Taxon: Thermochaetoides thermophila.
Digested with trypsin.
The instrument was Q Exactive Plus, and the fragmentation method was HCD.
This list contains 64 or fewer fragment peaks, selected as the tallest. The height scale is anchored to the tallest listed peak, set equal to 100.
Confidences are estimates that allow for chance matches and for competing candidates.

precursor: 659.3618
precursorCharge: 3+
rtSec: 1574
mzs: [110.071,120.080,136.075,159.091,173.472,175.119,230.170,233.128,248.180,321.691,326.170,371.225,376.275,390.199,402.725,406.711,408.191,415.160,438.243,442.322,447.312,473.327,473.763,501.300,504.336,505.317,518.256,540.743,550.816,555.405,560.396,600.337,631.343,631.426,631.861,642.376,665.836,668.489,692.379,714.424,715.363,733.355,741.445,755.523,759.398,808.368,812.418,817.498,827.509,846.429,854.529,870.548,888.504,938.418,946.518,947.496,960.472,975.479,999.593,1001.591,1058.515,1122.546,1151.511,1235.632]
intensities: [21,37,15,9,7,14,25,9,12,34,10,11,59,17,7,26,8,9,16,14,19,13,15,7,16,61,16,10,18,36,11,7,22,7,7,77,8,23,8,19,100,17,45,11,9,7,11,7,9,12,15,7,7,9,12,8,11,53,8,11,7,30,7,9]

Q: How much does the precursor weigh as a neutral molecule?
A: M = (m/z − 1.00728) × 3 = 1975.064 Da.

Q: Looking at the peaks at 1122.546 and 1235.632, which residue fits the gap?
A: Difference 113.086, in line with leucine or isoleucine (L/I) (residue mass 113.084).

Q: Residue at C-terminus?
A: Lysine (K)

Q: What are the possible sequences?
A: [+229.1629]-C[+57.0215]PLDPYFIVHEK[+229.1629]
Est. probability: 0.99

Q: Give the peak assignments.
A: immonium H = 110.07, immonium F = 120.08, immonium Y = 136.08, intact tag = 230.17, y3^2+ = 321.69, int PLD = 326.17, y4^2+ = 371.23, y1 = 376.28, b1 = 390.20, int PYF = 408.19, y6^2+ = 501.30, y2 = 505.32, b3 = 600.34, y3 = 642.38, b4 = 715.36, int PLDPYF = 733.36, y4 = 741.45, b5 = 812.42, y5 = 854.53, b6 = 975.48, y6 = 1001.59, b7 = 1122.55, b8 = 1235.63